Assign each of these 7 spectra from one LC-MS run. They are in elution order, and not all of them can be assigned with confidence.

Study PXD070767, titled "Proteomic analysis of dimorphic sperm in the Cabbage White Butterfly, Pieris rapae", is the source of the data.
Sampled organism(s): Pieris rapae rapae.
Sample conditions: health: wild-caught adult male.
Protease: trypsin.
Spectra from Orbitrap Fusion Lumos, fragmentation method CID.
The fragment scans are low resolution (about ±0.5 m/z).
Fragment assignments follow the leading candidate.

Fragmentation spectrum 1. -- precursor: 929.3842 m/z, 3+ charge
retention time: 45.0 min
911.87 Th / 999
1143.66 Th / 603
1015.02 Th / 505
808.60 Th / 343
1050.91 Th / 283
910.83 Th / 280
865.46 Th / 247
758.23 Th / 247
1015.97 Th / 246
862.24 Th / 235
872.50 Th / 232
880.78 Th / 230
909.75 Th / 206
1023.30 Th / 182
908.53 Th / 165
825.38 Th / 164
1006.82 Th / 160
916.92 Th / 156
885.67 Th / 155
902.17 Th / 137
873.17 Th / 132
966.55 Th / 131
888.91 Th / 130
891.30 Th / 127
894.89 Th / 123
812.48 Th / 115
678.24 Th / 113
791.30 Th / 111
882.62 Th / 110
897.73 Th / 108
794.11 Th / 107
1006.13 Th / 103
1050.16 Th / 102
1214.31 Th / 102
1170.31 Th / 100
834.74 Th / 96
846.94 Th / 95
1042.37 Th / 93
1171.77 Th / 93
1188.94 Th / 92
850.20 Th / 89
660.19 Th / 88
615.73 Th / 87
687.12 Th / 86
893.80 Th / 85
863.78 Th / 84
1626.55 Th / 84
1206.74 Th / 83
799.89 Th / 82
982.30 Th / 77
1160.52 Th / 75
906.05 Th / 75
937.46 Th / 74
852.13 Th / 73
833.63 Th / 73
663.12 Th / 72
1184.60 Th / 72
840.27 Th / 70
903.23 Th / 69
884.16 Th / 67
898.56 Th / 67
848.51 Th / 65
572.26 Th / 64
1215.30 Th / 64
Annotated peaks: 678.24 y6 | 1023.30 y9 +SEE | 1160.52 y10 +H | 808.60 y14++ | 865.46 y15++ +N | 966.55 y17++ +DS | 1015.02 y18++ +P | 1050.91 y19++ +A | 1143.66 y20++ +W | 848.51 y23+++ +DAA | 758.23 b7 | 1626.55 b15 | 882.62 b16++ +H | 916.92 b17-H2O++
Peptide matches:
1) KDDAAWAPDSNPQDN[Deamidated]HSEESDDVSR (prob. 55%)
2) KDDAAWAPDSNPQ[Deamidated]DNHSEESDDVSR (prob. 30%)
The doubt is over which residue is modified.

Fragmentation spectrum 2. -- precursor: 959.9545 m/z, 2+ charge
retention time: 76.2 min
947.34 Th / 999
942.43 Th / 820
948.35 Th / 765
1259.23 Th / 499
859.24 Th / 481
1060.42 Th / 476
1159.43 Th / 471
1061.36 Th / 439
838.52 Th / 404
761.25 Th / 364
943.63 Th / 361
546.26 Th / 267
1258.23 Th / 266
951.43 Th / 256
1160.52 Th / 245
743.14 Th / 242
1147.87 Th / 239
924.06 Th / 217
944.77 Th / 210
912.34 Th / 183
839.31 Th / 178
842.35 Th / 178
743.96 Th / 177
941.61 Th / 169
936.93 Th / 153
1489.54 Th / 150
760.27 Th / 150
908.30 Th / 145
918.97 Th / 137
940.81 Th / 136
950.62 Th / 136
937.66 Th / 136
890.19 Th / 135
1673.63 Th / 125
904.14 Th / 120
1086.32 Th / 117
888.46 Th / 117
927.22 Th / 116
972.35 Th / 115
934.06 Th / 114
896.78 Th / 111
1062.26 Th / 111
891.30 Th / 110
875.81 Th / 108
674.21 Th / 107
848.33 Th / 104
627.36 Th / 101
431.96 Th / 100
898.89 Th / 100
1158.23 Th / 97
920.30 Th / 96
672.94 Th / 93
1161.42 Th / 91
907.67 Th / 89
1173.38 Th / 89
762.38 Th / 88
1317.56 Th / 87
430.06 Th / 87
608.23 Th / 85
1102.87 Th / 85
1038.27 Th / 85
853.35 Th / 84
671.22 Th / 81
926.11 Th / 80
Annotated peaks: 431.96 y3 +WAR | 546.26 y4 +N | 674.21 y5 +Q | 761.25 y6 +S | 890.19 y7 +E | 947.34 y8 +G | 1060.42 y9 +L | 1159.43 y10 +V | 1489.54 y14 | 838.52 y15++ +W | 430.06 b3 +[Carbamidomethyl]-GEW | 760.27 b7 | 859.24 b8 +V | 972.35 b9 +L | 1673.63 b15 | 762.38 y6 M+1 | 948.35 y8 M+1 | 1160.52 y10 M+1
Peptide matches:
1) [Carbamidomethyl]-GEWSSGVVLGESQNWAR (prob. 75%)

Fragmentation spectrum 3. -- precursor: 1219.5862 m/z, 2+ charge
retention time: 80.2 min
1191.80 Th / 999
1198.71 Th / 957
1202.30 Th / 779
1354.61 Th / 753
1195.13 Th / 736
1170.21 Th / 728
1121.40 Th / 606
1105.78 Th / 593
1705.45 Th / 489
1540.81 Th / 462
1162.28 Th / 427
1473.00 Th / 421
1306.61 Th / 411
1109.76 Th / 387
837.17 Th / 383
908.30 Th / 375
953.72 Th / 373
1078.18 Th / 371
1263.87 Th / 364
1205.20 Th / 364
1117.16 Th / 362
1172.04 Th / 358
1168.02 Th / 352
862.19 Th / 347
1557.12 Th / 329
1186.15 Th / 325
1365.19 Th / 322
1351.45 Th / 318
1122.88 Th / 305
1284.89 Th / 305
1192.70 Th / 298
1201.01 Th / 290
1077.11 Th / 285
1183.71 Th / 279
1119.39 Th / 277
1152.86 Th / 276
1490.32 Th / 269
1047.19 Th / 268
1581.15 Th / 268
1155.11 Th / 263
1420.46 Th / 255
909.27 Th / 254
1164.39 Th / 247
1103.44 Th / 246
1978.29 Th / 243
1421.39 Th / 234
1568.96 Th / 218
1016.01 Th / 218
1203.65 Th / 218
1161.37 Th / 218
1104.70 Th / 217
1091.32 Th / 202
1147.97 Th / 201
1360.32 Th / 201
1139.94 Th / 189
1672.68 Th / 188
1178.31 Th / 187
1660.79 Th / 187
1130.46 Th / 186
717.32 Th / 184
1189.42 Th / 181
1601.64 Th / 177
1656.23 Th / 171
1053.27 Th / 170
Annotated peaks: 837.17 y7 | 908.30 y8 +A | 1078.18 y10 +GI | 1191.80 y11 +I | 1306.61 y12 +N[Deamidated] | 1420.46 y13 +N | 1360.32 b13 | 1601.64 b16 +GIA | 717.32 b7-NH3 | 909.27 y8 M+1 | 1192.70 y11 M+1 | 1421.39 y13 M+1
Peptide matches:
1) SVGNNVYGNINN[Deamidated]IGIAFGNTNER (prob. 70%)

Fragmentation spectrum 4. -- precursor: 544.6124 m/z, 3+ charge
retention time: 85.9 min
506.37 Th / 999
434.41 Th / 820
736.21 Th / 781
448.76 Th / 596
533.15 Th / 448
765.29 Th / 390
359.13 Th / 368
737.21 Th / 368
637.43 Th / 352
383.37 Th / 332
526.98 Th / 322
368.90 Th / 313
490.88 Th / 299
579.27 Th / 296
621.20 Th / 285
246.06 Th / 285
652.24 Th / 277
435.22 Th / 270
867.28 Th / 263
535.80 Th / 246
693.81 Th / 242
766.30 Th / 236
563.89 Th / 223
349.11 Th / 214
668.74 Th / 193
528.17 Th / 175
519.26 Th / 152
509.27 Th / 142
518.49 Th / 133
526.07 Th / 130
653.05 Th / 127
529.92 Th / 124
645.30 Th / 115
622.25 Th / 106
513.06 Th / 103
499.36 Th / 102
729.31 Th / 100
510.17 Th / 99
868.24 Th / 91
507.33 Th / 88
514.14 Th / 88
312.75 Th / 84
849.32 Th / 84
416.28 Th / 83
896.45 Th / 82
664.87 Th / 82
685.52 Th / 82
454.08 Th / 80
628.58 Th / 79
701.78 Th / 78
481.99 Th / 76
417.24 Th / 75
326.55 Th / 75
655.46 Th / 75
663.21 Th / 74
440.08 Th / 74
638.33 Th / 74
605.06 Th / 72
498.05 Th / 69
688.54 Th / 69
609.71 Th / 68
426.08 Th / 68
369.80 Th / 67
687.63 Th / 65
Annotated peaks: 246.06 y2 +AR | 359.13 y3 +L | 621.20 y5 +DF | 736.21 y6 +D | 368.90 y6++ | 867.28 y7 +M | 434.41 y7++ | 490.88 y8++ +L | 349.11 b2 +[Carbamidomethyl]-YK | 652.24 b5 +GFV | 326.55 b5++ | 765.29 b6 +L | 383.37 b6++ | 896.45 b7 +M | 448.76 b7++ | 506.37 b8++ +D | 563.89 b9++ +D | 637.43 b10++ +F | 693.81 b11++ +L | 729.31 b12++ +A | 849.32 y7-H2O | 622.25 y5 M+1 | 653.05 b5 M+1 | 737.21 y6 M+1 | 766.30 b6 M+1 | 868.24 y7 M+1
Peptide matches:
1) [Carbamidomethyl]-YKGFVLMDDFLAR (prob. 60%)

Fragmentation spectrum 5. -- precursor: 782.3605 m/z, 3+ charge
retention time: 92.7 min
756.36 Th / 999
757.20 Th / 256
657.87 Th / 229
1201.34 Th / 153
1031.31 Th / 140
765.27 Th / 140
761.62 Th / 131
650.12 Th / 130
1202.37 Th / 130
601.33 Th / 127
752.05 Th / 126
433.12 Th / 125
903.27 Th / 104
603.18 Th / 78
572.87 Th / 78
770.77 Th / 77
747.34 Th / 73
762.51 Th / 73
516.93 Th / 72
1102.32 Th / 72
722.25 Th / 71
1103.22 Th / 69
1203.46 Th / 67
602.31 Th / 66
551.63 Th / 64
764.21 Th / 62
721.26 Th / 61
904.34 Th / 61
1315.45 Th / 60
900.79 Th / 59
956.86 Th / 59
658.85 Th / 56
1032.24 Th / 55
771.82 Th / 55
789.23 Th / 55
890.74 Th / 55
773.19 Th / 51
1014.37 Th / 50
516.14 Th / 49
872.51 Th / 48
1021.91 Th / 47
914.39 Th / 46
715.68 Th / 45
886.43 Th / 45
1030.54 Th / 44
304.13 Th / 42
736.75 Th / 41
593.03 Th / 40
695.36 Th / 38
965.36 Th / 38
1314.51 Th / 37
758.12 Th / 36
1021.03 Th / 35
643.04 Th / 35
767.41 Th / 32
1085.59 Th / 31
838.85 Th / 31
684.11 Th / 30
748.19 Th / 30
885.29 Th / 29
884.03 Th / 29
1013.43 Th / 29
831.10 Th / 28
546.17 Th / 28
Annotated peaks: 304.13 y2 +ER | 433.12 y3 +E | 546.17 y4 +L | 603.18 y5 +G | 789.23 y7 +GE | 903.27 y8 +N | 572.87 y10++ +IQ | 721.26 b6 | 1102.32 b9 +YFA | 1201.34 b10 +V | 601.33 b10++ | 956.86 b17++ | 885.29 y8-H2O | 657.87 y12++ or b11++ | 1031.31 b8 or y9 | 904.34 y8 M+1 | 1202.37 b10 M+1
Peptide matches:
1) [Carbamidomethyl]-TQDFGDYFAVIQNGEGLEER (prob. 65%)

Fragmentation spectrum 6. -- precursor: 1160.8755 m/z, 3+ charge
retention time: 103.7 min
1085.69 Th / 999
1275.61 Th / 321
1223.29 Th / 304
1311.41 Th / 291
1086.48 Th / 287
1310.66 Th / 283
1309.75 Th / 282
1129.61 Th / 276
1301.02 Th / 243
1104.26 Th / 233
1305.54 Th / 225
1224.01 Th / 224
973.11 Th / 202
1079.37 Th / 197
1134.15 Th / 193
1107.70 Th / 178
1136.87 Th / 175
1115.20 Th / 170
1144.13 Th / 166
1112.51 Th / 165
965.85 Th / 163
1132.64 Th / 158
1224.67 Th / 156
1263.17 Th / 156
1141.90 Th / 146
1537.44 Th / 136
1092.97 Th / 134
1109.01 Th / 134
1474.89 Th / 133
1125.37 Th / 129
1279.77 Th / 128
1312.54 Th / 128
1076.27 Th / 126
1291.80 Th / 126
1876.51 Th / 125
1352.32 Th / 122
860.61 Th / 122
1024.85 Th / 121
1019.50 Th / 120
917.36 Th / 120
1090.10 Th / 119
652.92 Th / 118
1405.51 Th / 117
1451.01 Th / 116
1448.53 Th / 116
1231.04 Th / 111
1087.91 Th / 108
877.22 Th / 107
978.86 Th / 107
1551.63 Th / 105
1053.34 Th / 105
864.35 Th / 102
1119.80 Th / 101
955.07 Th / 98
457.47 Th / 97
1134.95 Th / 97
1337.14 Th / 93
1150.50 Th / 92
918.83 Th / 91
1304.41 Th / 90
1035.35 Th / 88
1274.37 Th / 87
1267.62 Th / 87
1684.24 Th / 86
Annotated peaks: 877.22 y7 | 1150.50 y10 +N[Deamidated]GT | 1304.41 y12 +PG | 652.92 y12++ | 973.11 y17++ | 1085.69 y19++ +PQ | 1274.37 y22++ +TFE | 1309.75 y23++ +A | 1684.24 y30++ | 1311.41 b12 | 1035.35 b10 or y9 | 1223.29 y21++ or b22++ | 1312.54 b12 M+1
Peptide matches:
1) LAEEYGTVATFEPQPIEDWPGN[Deamidated]GTFVYFSSK (prob. 85%)

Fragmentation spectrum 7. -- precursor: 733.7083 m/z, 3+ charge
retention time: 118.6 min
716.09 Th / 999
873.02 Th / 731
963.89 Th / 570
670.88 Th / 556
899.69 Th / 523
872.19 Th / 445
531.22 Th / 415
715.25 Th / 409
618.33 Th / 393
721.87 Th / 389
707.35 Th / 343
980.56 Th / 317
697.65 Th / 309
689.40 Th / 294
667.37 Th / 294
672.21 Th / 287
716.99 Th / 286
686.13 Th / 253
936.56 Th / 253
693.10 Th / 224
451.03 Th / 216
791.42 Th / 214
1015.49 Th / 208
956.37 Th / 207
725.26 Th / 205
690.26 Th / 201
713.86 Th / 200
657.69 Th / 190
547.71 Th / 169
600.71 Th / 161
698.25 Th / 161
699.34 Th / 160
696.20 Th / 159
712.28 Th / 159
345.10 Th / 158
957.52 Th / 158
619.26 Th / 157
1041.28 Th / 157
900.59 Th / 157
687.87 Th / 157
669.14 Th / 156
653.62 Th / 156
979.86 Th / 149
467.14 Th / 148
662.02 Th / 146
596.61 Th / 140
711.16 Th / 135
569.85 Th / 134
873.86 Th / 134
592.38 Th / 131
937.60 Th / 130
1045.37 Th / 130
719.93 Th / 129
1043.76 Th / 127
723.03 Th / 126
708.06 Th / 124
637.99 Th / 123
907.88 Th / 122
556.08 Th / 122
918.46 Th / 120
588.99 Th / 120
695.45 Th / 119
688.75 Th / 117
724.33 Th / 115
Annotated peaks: 345.10 y3 +GLR | 531.22 y4 +W | 618.33 y5 +S | 689.40 y6 +A | 1045.37 y9 +WGL | 899.69 y17++ | 963.89 y19++ +GA | 670.88 b13++ | 791.42 b16++ +GLA | 956.37 b19++ +SWG | 619.26 y5 M+1
Peptide matches:
1) [Carbamidomethyl]-DTGAPAVSDGILWGLASWGLR (prob. 70%)